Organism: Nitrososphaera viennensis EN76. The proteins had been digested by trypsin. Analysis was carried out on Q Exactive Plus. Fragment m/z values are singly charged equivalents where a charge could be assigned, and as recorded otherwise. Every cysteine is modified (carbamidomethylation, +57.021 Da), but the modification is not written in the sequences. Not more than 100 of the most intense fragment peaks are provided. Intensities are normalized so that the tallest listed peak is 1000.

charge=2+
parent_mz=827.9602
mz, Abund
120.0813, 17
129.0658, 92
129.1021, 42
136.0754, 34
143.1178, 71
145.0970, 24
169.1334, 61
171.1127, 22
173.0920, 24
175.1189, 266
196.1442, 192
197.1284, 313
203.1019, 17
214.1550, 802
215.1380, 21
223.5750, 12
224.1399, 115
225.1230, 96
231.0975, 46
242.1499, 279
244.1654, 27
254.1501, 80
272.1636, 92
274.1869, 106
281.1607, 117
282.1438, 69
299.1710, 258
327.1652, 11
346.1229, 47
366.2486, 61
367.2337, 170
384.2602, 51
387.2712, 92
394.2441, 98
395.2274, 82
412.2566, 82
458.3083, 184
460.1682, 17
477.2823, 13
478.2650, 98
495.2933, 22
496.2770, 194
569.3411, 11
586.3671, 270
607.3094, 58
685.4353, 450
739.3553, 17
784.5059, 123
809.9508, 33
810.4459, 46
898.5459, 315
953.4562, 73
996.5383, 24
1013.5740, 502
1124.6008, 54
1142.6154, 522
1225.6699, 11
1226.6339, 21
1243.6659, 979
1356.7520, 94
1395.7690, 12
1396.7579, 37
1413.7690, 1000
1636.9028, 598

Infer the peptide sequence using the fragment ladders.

The neutral mass calculated from the precursor m/z 827.9602 and charge 2+ is 1653.906 Da.

y fragments, read from the C-terminus, starting with one water and one proton (19.018):
y1 175.1189: +156.1011 = R
y2 274.1869: +99.0680 = V
y3 387.2712: +113.0843 = L/I
y4 458.3083: +71.0371 = A
y5 586.3671: +128.0588 = Q
y6 685.4353: +99.0682 = V
y7 784.5059: +99.0706 = V
y8 898.5459: +114.0400 = N
y9 1013.5740: +115.0281 = D
y10 1142.6154: +129.0414 = E
y11 1243.6659: +101.0505 = T
y12 1356.7520: +113.0861 = L/I
y13 1413.7690: +57.0170 = G
Beyond the last y ion, up to the whole peptide (MH+): 241.14 = maybe L/I + Q; order not shown

b ladder from the N-terminus, baseline proton = 1.007:
b2 242.1499: +241.1426 = maybe L/I + Q; order not shown
b3 299.1710: +57.0211 = G
b4 412.2566: +113.0856 = L/I

Sequence with mass gaps: [241.1426 Da]GLTEDNVVQALVR. I and L are not distinguished.

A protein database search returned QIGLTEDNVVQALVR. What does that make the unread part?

QI accounts for the 241.1426 gap (calc. 241.143).
Calculated mass 1653.905 Da; observed 1653.906 Da.

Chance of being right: 99%
Fragment assignments: 1413.7690: y13 | 1243.6659: y11 | 214.1550: a2 | 1142.6154: y10 | 1013.5740: y9 | 685.4353: y6 | 898.5459: y8 | 197.1284: int. LT-H2O | 242.1499: b2 | 586.3671: y5 | 175.1189: y1 | 299.1710: b3 | 496.2770: b5-NH3 | 458.3083: y4 | 784.5059: y7 | 281.1607: b3-H2O | 224.1399: b2-H2O | 274.1869: y2 | 394.2441: b4-H2O | 225.1230: b2-NH3 | 1356.7520: y12 | 387.2712: y3 | 395.2274: b4-NH3 | 412.2566: b4 | 953.4562: b9-NH3 | 143.1178: int. IG-CO | 282.1438: b3-NH3 | 1124.6008: y10-H2O | 384.2602: a4 | 346.1229: int. TED | 231.0975: int. TE | 996.5383: y9-NH3 | 171.1127: int. IG | 495.2933: b5-H2O | 215.1380: int. LT | 1226.6339: y11-NH3 | 203.1019: int. TE-CO | 460.1682: int. TEDN | 739.3553: b7-H2O | 1395.7690: y13-H2O | 569.3411: y5-NH3